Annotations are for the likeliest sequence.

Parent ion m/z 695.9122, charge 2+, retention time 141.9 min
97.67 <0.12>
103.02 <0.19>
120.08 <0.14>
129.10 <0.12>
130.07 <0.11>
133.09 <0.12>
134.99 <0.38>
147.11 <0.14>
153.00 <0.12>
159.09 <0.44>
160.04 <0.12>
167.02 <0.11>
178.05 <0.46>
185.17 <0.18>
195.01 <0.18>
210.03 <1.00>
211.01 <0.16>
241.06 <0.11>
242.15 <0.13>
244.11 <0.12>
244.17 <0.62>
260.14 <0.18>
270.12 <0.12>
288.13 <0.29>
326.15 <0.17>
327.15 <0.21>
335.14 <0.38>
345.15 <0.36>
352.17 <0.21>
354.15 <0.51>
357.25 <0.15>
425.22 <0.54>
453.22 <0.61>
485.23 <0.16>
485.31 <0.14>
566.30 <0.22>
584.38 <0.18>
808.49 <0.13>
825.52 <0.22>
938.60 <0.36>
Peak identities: 129.10 is y1-H2O+, 147.11 is y1+, 241.06 is b2+, 244.17 is y2+, 326.15 is a3+, 354.15 is b3+, 357.25 is y3+, 425.22 is a4+, 453.22 is b4+, 485.31 is y4+, 566.30 is b5+, 584.38 is y5+, 808.49 is y7-NH3+, 825.52 is y7+, 938.60 is y8+
Possible peptides:
#1 C[Pyro-carbamidomethyl]PLVLQLVQLPK, 0.75
#2 another sequence or form, 0.25
Measured neutral mass: 1389.810 Da

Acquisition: Species in the dataset: Leishmania tarentolae and Trypanosoma cruzi cruzi. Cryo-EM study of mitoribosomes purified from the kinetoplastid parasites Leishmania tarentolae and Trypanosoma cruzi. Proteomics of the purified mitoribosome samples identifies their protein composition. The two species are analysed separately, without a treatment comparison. Cleavage enzyme: trypsin. The instrument in this experiment was Q Exactive; ions were fragmented by HCD.